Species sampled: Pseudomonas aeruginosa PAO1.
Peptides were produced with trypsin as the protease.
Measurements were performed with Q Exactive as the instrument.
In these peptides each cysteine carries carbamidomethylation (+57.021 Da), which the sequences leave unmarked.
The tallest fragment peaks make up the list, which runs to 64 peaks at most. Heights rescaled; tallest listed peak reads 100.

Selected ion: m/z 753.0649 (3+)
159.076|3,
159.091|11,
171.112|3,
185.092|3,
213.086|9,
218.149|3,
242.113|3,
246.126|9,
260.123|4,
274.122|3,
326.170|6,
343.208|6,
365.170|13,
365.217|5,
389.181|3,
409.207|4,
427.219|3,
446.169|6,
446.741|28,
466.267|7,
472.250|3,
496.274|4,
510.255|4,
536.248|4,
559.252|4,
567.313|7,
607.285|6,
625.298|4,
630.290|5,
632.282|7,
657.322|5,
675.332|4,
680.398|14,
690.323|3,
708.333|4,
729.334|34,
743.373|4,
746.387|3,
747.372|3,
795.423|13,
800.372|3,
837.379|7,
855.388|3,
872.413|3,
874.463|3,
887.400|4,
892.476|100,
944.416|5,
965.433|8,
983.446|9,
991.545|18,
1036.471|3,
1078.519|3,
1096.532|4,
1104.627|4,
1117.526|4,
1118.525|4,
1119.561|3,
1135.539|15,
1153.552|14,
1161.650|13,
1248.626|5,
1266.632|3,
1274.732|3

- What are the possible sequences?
  TGTFFATEQLGIVPDLTTFAK
How sure: very high
Close rivals: none

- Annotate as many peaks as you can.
  b2 159.076; int LG 171.112; int PD-28 185.092; int PD 213.086; y2 218.149; b3-18 242.113; b3 260.123; int PDL 326.170; y3 365.217; b4-18 389.181; int PDLT 427.219; y8^2 446.741; y4 466.267; y9^2 496.274; b5-18 536.248; y5 567.313; b6-18 607.285; b6 625.298; int PDLTTF 675.332; y6 680.398; b7-18 708.333; y7 795.423; b8-18 837.379; b8 855.388; y8-18 874.463; y8 892.476; b9-18 965.433; b9 983.446; y9 991.545; b10-18 1078.519; b10 1096.532; y10 1104.627; b11-18 1135.539; b11 1153.552; y11 1161.650; b12-18 1248.626; b12 1266.632; y12 1274.732
Probable second peptide in the scan: CLGDIALVDAEQAAHLAEWGSAPCEPAR [z=4] - b2 274.122; y3 343.208; b4 446.169; y4 472.250; b5 559.252; b6 630.290; y5 632.282; y6 729.334; b7 743.373; y7 800.372; y8 887.400